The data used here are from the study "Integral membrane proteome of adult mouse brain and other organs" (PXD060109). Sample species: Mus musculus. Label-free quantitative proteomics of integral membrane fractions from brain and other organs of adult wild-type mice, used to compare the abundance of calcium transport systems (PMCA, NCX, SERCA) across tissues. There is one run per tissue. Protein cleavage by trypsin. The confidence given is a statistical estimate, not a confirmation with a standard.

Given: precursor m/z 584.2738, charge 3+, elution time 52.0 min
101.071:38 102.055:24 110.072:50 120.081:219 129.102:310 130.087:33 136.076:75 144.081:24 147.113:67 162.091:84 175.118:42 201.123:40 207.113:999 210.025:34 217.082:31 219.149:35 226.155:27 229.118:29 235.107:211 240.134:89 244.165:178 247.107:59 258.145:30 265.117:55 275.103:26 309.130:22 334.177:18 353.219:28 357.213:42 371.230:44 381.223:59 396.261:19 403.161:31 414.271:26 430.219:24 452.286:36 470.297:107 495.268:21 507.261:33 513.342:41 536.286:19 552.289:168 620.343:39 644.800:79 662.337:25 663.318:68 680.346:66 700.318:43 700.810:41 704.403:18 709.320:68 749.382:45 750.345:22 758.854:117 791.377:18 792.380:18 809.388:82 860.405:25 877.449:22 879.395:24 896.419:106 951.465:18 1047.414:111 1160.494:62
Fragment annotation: 147.11 y_1; 244.17 y_2; 381.22 y_3; 495.27 y_4; 552.29 y_5; 680.35 y_6; 809.39 y_7; 896.42 y_8; 1047.41 y_9; 1160.49 y_10; 644.80 y_11 2+; 709.32 y_12 2+; 758.85 y_13 2+; 235.11 b_2; 334.18 b_3; 129.10 y_1-H2O; 130.09 y_1-NH3; 226.16 y_2-H2O; 663.32 y_6-NH3; 791.38 y_7-H2O; 879.40 y_8-NH3; 700.32 y_12-H2O 2+; 700.81 y_12-NH3 2+; 750.35 y_13-NH3 2+; 207.11 a_2; 201.12 internal VE-CO; 217.08 internal SE; 229.12 internal VE; 240.13 internal EK-H2O; 258.15 internal EK; 309.13 internal GNH; 353.22 internal EKL-H2O; 357.21 internal VEK; 371.23 internal EKL; 470.30 internal VEKL; 101.07 imm(Q); 102.06 imm(E); 110.07 imm(H); 120.08 imm(F); 792.38 y_7-H2O M+1
Peptide: SFVEKLC(+47.98)SEQGNHPK
Reliability: 90%
Elemental formula: C73H115N21O27S
Calculated monoisotopic mass: 1749.7992 Da
Cleavages seen: 13 of 14
Protein match: Myosin-11 (Myh11, O08638)
Organism: Mus musculus